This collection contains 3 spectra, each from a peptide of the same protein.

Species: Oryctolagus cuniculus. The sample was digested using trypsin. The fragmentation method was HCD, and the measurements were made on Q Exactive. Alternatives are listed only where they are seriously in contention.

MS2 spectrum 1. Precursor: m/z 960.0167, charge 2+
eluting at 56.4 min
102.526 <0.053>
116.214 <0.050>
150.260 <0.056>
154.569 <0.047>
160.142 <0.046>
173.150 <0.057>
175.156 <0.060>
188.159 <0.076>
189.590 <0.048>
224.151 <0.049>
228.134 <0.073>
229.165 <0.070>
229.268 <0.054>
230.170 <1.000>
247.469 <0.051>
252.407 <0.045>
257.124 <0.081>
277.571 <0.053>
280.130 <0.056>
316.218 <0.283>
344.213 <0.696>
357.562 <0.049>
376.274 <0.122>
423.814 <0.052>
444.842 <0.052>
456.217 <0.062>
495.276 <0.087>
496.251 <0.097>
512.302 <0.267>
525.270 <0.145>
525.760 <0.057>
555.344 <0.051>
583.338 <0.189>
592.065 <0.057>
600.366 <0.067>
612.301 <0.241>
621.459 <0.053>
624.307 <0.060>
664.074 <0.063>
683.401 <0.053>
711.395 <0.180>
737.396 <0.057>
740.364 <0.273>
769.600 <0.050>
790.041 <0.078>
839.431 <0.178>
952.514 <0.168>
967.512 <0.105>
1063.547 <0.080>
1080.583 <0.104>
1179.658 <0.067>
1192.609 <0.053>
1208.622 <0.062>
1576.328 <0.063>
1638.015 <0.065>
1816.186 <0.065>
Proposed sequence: (tmt)-NPAAQQQLVQSC(mmts)K(tmt) (prob. 99%)
Peak identities:
228.13	internal VQ
230.17	tag ion
257.12	internal QQ
316.22	a1
344.21	b1
376.27	y1
456.22	internal AQQQ
495.28	b3-NH3
496.25	internal PAAQQ
512.30	b3
525.27	y2
555.34	a4
583.34	b4
612.30	y3
624.31	internal PAAQQQ
683.40	a5
711.40	b5
740.36	y4
839.43	y5
952.51	y6
967.51	b7
1063.55	y7-NH3
1080.58	b8
1179.66	b9
1208.62	y8

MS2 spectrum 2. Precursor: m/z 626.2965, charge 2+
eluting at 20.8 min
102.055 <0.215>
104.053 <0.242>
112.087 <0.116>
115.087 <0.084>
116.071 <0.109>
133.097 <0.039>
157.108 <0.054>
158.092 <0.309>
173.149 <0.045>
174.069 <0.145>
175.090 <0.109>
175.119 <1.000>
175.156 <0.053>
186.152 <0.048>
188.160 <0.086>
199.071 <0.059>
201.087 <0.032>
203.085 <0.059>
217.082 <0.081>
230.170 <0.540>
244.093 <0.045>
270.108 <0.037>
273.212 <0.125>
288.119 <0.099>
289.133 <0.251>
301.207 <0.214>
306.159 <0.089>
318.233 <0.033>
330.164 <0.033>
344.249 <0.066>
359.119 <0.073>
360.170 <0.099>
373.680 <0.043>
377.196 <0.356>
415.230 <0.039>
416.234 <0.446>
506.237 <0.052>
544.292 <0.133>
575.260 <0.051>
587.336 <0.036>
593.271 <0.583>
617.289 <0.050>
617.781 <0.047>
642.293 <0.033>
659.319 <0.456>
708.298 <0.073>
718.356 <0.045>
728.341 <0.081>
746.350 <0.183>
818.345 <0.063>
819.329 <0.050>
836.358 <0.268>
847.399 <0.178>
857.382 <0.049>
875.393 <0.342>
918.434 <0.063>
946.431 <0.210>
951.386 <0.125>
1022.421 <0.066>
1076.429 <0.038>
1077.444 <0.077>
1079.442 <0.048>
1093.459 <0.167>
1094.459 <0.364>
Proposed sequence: (tmt)-ADQDSEAMR (prob. 99%)
Peak identities:
102.06	immonium E
104.05	immonium M
112.09	immonium R-NH3
157.11	y1-H2O
158.09	y1-NH3
175.09	internal AM-CO
175.12	y1
199.07	internal SE-H2O
201.09	internal EA
203.09	internal AM
217.08	internal SE
230.17	tag ion
244.09	internal DQ
270.11	internal SEA-H2O
273.21	a1
288.12	internal SEA
289.13	y2-NH3
301.21	b1
306.16	y2
359.12	internal DQD
360.17	y3-NH3
377.20	y3
416.23	b2
506.24	y4
544.29	b3
575.26	y5-H2O
593.27	y5
617.29	p-H2O^2
617.78	p-NH3^2
642.29	b4-NH3
659.32	b4
708.30	y6
718.36	a5
728.34	b5-H2O
746.35	b5
818.35	y7-H2O
819.33	y7-NH3
836.36	y7
847.40	a6
857.38	b6-H2O
875.39	b6
918.43	a7
946.43	b7
951.39	y8

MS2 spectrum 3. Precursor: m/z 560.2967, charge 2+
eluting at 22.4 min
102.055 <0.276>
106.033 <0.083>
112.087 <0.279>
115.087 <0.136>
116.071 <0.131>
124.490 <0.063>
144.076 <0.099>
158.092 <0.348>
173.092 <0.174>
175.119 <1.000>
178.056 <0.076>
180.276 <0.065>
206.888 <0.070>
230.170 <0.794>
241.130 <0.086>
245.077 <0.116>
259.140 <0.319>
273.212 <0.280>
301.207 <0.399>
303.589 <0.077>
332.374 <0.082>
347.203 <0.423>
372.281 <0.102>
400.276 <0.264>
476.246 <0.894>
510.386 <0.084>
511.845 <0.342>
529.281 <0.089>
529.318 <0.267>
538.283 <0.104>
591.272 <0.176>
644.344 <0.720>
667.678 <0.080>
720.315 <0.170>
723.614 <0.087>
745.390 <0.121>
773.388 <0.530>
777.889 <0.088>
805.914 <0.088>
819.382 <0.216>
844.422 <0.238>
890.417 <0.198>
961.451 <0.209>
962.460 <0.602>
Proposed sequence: (tmt)-AVEDEATR (prob. 99%)
Peak identities:
102.06	immonium E
112.09	immonium R-NH3
158.09	y1-NH3
173.09	internal AT
175.12	y1
230.17	tag ion
245.08	internal ED
259.14	y2-NH3
273.21	a1
301.21	b1
347.20	y3
372.28	a2
400.28	b2
476.25	y4
529.32	b3
591.27	y5
644.34	b4
720.32	y6
745.39	a5
773.39	b5
819.38	y7
844.42	b6

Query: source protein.
Talin 2 (TLN2, G1T4P7).